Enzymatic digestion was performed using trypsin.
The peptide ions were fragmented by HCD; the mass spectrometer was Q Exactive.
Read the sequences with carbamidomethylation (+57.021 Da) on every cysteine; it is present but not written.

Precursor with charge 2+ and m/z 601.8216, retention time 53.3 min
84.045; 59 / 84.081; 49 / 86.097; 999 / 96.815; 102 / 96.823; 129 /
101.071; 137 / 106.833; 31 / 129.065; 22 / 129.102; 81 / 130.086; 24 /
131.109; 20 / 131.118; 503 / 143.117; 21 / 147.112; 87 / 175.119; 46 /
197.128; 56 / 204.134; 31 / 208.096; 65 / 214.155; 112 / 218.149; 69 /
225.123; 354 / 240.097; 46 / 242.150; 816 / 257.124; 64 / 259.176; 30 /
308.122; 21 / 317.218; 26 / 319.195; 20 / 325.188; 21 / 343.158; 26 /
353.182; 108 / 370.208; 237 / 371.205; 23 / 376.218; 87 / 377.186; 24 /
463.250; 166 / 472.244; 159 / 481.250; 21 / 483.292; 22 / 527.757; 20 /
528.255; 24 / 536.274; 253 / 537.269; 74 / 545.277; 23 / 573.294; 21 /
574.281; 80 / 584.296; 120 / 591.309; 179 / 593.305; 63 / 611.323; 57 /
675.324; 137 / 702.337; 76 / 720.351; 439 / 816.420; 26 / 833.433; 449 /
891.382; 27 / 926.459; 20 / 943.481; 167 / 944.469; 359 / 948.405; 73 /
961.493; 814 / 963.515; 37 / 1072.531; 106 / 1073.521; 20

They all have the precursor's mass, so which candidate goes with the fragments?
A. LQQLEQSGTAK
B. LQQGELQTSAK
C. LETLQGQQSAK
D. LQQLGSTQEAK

A, LQQLEQSGTAK. Ion matches (b and y): 14 for A, 8 for B, 3 for C and 10 for D.

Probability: 0.99
What each peak is:
- 84.045: Imm-E-18
- 84.081: Imm-K-17
- 86.097: Imm-L/I
- 101.071: Imm-Q
- 129.102: y1-18
- 130.086: y1-17
- 147.112: y1
- 214.155: a2
- 218.149: y2
- 225.123: b2-17
- 242.150: b2
- 257.124: internal QQ
- 319.195: y3
- 353.182: b3-17
- 370.208: b3
- 376.218: y4
- 463.250: y5
- 472.244: y9-18^2
- 481.250: y9^2
- 483.292: b4
- 536.274: y10-18^2
- 545.277: y10^2
- 573.294: y6-18
- 574.281: y6-17
- 591.309: y6
- 593.305: prec-17^2
- 702.337: y7-18
- 720.351: y7
- 833.433: y8
- 943.481: y9-18
- 944.469: y9-17
- 961.493: y9
- 1072.531: y10-17